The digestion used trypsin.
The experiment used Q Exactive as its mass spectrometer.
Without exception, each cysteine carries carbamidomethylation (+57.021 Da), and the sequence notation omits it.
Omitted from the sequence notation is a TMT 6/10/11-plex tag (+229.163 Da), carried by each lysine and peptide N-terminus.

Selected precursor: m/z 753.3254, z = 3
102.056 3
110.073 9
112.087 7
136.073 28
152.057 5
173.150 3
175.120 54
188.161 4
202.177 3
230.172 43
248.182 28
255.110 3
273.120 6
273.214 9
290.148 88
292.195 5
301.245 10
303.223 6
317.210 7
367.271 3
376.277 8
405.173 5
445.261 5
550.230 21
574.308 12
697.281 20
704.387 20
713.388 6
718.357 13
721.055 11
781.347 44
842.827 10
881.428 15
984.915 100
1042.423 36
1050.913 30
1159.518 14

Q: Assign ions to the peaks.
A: 175.120 y1, 290.148 y2, 405.173 y3, 697.281 y5, 550.230 y8 2+, 842.827 y13 2+, 445.261 b2, 574.308 b3, 718.357 b5, 881.428 b6, 1159.518 b8, 781.347 b11 2+, 984.915 b14 2+, 1042.423 b15 2+, 273.120 y2-NH3, 102.056 imm E, 112.087 imm R-NH3, 136.073 imm Y, 230.172 intact tag

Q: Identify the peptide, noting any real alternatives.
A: SQESGYYDRMDYEDDR, probability 0.99

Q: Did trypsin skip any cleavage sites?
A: The enzyme failed to cut after R9, giving a count of 1.

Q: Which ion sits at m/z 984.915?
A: Ion b14 2+ is the peak at m/z 984.915: the first 14 residues (SQESGYYDRMDYED), charge 2+.

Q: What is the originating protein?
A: Matrin-3 (MATR3, P43243), residues 208 to 223.

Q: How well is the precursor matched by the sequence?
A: +4.9 ppm, based on a calculated m/z of 753.3217.